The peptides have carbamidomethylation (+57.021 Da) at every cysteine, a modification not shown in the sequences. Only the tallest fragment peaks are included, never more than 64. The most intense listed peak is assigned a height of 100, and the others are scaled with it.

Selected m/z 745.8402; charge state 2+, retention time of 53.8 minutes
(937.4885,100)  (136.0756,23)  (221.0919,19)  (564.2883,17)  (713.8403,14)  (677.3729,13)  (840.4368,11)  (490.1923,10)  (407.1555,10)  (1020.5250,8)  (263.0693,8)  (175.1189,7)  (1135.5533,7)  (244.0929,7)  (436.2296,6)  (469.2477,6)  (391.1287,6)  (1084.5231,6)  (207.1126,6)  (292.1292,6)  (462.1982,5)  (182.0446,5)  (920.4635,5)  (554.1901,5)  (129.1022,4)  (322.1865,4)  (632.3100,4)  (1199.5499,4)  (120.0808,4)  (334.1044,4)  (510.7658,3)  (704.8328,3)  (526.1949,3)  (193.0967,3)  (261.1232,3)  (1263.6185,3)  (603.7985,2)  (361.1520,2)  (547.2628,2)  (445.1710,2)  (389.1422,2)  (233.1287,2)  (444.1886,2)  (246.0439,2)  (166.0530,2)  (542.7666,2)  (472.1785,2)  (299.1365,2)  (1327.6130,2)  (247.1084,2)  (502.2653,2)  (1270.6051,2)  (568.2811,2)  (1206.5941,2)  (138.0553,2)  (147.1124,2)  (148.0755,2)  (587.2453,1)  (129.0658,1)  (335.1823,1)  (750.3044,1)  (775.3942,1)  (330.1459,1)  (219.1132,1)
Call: YGADM[Oxidation]PYIQNFR, 0.99
Share of listed intensity explained: 85%
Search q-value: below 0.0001
Protein: Vitellogenin domain-containing protein (apobb.1, A0A8C4GX89)
Position in protein: 1206-1217
Organism: Dicentrarchus labrax
Observed mass: 1489.666 Da
Interpreted peaks:
mz,ion
120.0808,imm. F
129.0658,internal GA
136.0756,imm. Y
175.1189,y1
193.0967,a2
221.0919,b2
233.1287,internal PY-CO
244.0929,internal GAD
261.1232,internal PY
263.0693,internal DM[Oxidation]
292.1292,b3
322.1865,y2
334.1044,internal ADM[Oxidation]
389.1422,b4-H2O
391.1287,internal GADM[Oxidation]
407.1555,b4
436.2296,y3
469.2477,y7(2+)
490.1923,b5-CH4SO
502.2653,internal PYIQ
510.7658,y8-CH4SO(2+)
526.1949,a5
542.7666,y8(2+)
547.2628,y4-NH3
554.1901,b5
564.2883,y4
587.2453,b6-CH4SO
677.3729,y5
713.8403,p-CH4SO(2+)
750.3044,b7-CH4SO
840.4368,y6
920.4635,y7-NH3
937.4885,y7
1020.5250,y8-CH4SO
1084.5231,y8
1135.5533,y9-CH4SO
1199.5499,y9
1206.5941,y10-CH4SO
1263.6185,y11-CH4SO
1327.6130,y11

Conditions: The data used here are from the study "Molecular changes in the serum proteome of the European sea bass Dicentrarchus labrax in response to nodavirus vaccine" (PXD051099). Sample from Dicentrarchus labrax. Recorded for this sample: material: blood serum. enzyme=trypsin. Measurements were performed with Orbitrap Exploris 480 as the instrument.